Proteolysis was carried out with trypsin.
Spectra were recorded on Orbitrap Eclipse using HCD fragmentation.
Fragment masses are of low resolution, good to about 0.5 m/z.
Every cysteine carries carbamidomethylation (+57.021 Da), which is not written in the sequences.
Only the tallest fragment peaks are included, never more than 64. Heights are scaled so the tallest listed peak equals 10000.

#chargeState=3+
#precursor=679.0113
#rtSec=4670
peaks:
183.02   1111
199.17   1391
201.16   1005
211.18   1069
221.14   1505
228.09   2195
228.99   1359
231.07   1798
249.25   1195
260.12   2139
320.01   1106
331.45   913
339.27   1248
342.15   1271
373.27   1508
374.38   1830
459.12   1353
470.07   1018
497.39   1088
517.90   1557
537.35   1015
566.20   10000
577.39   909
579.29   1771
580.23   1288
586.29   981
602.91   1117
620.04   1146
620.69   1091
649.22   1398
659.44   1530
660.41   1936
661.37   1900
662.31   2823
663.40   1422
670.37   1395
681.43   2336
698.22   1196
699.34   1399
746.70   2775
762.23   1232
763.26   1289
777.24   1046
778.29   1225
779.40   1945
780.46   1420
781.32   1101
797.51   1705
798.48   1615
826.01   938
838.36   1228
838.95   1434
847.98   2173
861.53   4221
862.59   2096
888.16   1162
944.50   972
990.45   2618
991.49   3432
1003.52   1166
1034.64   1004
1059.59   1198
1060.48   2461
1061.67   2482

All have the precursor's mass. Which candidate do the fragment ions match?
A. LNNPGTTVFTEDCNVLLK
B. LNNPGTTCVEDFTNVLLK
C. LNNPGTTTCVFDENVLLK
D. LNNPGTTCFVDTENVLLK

Result: A, LNNPGTTVFTEDCNVLLK. b and y ions that find a matching peak: 13 for A, 7 for B, 7 for C and 7 for D.

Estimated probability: 99%
Peak labels:
| m/z | ion |
|---|---|
| 260.12 | y2 |
| 373.27 | y3 |
| 586.29 | y5 |
| 861.53 | y7 |
| 990.45 | y8 |
| 620.04 | y10^2 |
| 228.09 | b2 |
| 342.15 | b3 |
| 698.22 | b7 |
| 797.51 | b8 |
| 944.50 | b9 |
| 779.40 | b8-18 |
| 862.59 | y7+i |